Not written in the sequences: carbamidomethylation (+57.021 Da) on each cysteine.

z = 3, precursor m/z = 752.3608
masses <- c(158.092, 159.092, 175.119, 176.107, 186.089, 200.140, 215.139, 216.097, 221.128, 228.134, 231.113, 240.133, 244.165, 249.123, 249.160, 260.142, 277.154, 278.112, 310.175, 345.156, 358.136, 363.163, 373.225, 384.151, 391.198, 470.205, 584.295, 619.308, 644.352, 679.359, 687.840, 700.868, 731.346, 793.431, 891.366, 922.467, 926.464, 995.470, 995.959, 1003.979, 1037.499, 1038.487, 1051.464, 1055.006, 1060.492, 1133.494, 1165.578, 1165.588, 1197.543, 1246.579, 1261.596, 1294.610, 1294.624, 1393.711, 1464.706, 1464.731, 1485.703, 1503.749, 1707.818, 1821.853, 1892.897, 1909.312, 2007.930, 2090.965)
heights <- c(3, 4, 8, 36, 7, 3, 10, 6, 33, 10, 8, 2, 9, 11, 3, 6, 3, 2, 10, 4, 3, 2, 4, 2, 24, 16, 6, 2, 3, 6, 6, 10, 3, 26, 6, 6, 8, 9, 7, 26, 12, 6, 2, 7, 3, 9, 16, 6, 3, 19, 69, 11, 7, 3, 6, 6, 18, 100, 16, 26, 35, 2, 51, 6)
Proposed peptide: FTNANNEAVEKDEPILCYK, 0.99
Modifications: only the fixed ones | Formula: C98H151N25O34S | Monoisotopic mass: 2254.0576 Da | Error: +1.3 ppm | Share of listed intensity explained: 34% | Backbone bonds with an ion: 13 of 18 | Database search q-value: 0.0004 | Organism: Nematostella vectensis
Fragment matches: a2 = 221.128; b2-H2O = 231.113; b2 = 249.123; y2 = 310.175; b3-H2O = 345.156; int NNE = 358.136; b3 = 363.163; y3 = 470.205; y6 = 793.431; y7 = 922.467; y17-NH3^2 = 995.470; y17^2 = 1003.979; y8 = 1037.499; y9 = 1165.588; y10 = 1294.624; y11 = 1393.711; y12 = 1464.731; y14 = 1707.818; y15 = 1821.853; y16 = 1892.897; b18-H2O = 2090.965

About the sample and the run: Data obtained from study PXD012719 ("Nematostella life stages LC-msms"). The sample is from Nematostella vectensis. Protease used: trypsin. Tandem mass spectra were obtained on Q Exactive. Fragment peaks have been charge-reduced to 1+ wherever their charge could be determined.